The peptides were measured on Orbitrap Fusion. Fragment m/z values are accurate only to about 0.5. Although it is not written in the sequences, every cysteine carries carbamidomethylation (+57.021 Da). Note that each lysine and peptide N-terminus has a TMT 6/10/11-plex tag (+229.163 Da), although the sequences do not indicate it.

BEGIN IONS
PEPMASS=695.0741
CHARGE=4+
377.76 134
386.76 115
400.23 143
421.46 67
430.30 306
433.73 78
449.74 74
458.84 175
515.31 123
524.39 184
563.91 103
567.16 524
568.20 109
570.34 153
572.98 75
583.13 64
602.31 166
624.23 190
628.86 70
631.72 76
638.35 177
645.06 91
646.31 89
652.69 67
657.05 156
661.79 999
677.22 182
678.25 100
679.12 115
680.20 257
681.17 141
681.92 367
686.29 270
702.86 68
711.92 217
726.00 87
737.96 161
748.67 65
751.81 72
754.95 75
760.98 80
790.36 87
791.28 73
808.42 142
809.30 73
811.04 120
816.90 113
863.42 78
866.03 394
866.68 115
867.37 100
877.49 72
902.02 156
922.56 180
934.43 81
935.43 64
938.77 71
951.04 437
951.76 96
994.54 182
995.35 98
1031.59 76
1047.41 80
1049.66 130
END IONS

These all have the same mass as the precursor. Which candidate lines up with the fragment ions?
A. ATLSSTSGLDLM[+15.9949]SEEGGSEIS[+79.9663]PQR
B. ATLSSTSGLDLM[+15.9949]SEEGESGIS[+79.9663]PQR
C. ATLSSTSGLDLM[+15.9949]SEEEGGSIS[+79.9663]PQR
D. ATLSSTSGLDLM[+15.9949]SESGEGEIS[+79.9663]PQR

D.

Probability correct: 0.99
Explained peaks: 400.23 [y3], 433.73 [y7^2+], 515.31 [b3], 567.16 [y4], 568.20 [y4 isotope], 570.34 [y10^2+], 602.31 [b4], 680.20 [y5], 681.17 [y5 isotope], 711.92 [b12^2+], 751.81 [y13^2+], 790.36 [b6], 808.42 [y14^2+], 811.04 [b14-18^2+], 816.90 [y15-98^2+], 863.42 [b15^2+], 866.03 [y15^2+], 877.49 [b7], 902.02 [y17-98^2+], 922.56 [y16^2+], 934.43 [b8], 951.04 [y17^2+], 994.54 [y18^2+], 1047.41 [b9], 1049.66 [b19^2+]